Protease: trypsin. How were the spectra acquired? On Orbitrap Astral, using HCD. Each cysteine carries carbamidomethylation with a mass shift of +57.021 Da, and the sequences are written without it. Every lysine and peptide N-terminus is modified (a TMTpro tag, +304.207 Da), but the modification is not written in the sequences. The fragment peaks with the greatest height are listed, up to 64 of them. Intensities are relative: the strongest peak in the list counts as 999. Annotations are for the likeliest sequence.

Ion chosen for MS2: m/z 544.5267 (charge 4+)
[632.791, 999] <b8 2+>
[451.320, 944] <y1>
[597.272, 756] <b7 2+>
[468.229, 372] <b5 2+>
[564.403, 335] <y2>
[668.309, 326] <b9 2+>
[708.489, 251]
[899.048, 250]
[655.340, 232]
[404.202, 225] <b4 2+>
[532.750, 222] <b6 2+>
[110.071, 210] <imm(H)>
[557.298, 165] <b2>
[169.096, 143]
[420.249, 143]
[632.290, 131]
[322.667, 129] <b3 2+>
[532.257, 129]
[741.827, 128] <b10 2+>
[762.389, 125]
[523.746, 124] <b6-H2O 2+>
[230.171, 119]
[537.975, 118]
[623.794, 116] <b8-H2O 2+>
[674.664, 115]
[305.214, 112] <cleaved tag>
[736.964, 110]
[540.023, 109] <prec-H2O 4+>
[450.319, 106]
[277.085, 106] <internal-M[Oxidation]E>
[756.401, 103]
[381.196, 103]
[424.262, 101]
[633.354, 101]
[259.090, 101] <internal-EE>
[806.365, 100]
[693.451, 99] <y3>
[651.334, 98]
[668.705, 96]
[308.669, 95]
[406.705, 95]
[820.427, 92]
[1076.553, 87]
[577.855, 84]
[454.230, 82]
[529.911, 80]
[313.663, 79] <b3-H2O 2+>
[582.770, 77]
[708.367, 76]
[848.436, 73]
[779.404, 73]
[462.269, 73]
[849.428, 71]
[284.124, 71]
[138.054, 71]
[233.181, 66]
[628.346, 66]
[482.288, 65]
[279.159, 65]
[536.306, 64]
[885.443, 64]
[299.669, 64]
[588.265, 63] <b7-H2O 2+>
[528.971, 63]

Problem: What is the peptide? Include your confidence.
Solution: DHSYQEEAAM[Oxidation]ELK, 0.99

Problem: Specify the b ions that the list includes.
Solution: b2, b3, b4, b5, b6, b7, b8, b9 and b10.